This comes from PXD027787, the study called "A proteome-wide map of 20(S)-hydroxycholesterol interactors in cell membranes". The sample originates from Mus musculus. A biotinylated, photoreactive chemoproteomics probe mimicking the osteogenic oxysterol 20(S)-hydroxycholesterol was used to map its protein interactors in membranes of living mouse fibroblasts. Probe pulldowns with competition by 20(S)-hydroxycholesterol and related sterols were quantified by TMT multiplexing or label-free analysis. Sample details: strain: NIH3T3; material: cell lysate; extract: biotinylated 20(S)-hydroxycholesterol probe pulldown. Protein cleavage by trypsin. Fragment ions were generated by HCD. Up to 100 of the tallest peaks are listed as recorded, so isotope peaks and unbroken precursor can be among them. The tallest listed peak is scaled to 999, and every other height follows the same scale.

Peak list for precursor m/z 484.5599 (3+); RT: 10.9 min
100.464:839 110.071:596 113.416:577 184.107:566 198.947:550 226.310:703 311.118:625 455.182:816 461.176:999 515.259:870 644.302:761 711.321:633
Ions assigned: y4 at 515.259, y5 at 644.302, b4 at 461.176, b6 at 711.321, immonium H at 110.071
Rank 1: (pyro)-QDPHLHPENPER - probable
Molecular formula: C62H90N20O21 | Calculated monoisotopic mass: 1450.6589 Da | Precursor mass error: -0.7 ppm | Matched intensity: 45% | Organism: Mus musculus | Neutral mass: 1450.658 Da | Order not shown by the fragments: Q1-H4, L5-H6, N9-R12